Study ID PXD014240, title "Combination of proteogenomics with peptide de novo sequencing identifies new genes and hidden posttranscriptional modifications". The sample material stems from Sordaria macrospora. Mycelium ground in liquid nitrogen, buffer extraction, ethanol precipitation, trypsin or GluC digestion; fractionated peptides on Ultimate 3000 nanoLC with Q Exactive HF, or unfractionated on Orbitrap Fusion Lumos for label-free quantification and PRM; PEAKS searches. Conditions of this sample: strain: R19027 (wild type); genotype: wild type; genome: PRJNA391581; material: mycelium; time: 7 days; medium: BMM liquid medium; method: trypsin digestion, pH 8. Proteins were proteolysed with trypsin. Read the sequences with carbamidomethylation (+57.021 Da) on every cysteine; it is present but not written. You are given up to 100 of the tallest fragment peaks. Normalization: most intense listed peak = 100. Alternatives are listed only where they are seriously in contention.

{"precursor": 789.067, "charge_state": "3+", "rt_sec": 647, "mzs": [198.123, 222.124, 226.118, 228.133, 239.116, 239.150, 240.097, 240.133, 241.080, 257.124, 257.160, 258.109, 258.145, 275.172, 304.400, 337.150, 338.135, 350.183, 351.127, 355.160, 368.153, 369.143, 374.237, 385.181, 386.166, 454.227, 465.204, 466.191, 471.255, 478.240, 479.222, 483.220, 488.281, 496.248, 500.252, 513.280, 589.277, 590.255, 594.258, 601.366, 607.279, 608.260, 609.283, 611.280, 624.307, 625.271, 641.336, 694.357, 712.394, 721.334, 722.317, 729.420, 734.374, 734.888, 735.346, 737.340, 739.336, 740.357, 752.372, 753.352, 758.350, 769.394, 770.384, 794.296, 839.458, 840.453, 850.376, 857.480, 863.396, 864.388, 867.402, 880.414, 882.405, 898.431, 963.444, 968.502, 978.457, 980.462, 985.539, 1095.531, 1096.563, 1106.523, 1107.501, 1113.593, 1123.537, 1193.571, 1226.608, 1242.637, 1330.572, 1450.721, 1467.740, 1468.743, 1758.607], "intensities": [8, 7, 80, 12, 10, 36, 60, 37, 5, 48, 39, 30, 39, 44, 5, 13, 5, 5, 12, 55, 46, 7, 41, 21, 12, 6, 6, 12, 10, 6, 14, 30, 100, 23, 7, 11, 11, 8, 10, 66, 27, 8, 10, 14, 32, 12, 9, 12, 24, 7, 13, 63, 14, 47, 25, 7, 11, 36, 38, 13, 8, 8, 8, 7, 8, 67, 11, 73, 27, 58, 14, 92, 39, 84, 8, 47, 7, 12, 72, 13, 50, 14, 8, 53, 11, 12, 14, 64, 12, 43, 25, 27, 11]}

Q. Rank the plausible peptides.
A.
- QKQQQQEPQEQQQQLNVQK (0.99)

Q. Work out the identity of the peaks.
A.
m/z 198.123: int(PQ-CO)
m/z 226.118: int(PQ)
m/z 228.133: int(LN)
m/z 239.150: b2-H2O
m/z 240.097: int(QE-H2O)
m/z 240.133: b2-NH3
m/z 257.124: int(QQ)
m/z 257.160: b2
m/z 258.109: int(QE)
m/z 258.145: y2-NH3
m/z 275.172: y2
m/z 337.150: int(QEP-H2O)
m/z 355.160: int(QEP)
m/z 368.153: int(QQE-H2O)
m/z 374.237: y3
m/z 385.181: int(QQQ)
m/z 386.166: int(QQE)
m/z 471.255: y4-NH3
m/z 483.220: int(QQEP)
m/z 488.281: y4
m/z 496.248: b4-NH3
m/z 513.280: b4
m/z 601.366: y5
m/z 611.280: int(PQEQQ)
m/z 624.307: b5-NH3
m/z 641.336: b5
m/z 712.394: y6-NH3
m/z 729.420: y6
m/z 734.374: y12 2+
m/z 739.336: int(PQEQQQ)
m/z 752.372: b6-NH3
m/z 769.394: b6
m/z 840.453: y7-NH3
m/z 857.480: y7
m/z 880.414: b7-H2O
m/z 898.431: b7
m/z 968.502: y8-NH3
m/z 978.457: b8-NH3
m/z 985.539: y8
m/z 1096.563: y9-NH3
m/z 1106.523: b9-NH3
m/z 1113.593: y9
m/z 1123.537: b9
m/z 1242.637: y10
m/z 1450.721: y12-NH3
m/z 1467.740: y12
m/z 1468.743: y12 iso1

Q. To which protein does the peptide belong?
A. HAD-superfamily hydrolase (SMACR_05609, A0A8S8ZQK8), residues 42 to 60.

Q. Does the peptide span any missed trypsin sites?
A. 1 found, after K2.

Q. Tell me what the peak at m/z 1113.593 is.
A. m/z 1113.593 corresponds to y9, i.e. the last 9 residues (QQQQLNVQK), charge 1+.